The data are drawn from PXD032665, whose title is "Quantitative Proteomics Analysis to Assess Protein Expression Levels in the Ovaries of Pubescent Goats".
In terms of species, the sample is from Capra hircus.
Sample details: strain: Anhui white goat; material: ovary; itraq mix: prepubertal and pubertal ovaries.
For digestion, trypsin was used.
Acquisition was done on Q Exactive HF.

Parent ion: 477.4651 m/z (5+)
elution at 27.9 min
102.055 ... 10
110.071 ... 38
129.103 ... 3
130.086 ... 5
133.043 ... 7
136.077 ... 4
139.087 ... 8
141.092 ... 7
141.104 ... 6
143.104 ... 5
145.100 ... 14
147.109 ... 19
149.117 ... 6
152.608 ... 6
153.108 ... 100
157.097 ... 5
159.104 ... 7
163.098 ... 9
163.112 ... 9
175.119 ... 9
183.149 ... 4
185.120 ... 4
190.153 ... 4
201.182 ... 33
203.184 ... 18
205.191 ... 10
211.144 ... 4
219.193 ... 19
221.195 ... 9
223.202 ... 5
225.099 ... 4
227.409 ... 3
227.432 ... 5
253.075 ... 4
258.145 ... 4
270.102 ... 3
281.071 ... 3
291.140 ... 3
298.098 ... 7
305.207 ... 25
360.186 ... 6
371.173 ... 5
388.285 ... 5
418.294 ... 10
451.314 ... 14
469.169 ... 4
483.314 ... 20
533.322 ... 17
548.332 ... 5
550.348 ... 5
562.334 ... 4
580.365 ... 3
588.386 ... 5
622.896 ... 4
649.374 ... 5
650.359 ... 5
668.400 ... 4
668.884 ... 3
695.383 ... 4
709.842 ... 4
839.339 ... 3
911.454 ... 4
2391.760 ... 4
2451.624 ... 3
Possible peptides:
- [iTRAQ8plex]-IDK[iTRAQ8plex]PLC[Carbamidomethyl]HSEDEK[iTRAQ8plex] 0.99
Molecular formula: C82[13C]21H171N26[15N]3O32S | Calculated mass: 2382.2981 Da | Mass error: -3.8 ppm | Bonds covered: 9 of 11 | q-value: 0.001 | Protein match: Stromal interaction molecule 1 (STIM1, A0A452F0Z6) | Organism: Capra hircus | Measured neutral mass: 2382.289 Da | Residues the ladder does not order: P4-L5, S8-E9
Interpreted peaks: {"110.071": "imm H", "483.314": "b3^2", "533.322": "b2", "451.314": "y1", "102.055": "imm E", "418.294": "b1", "133.043": "imm C(cam)", "371.173": "int. PLC[Carbamidomethyl]", "588.386": "b5^2", "709.842": "y9^2", "668.400": "b6^2", "469.169": "int. HSED", "911.454": "y5", "695.383": "y3", "580.365": "y2"}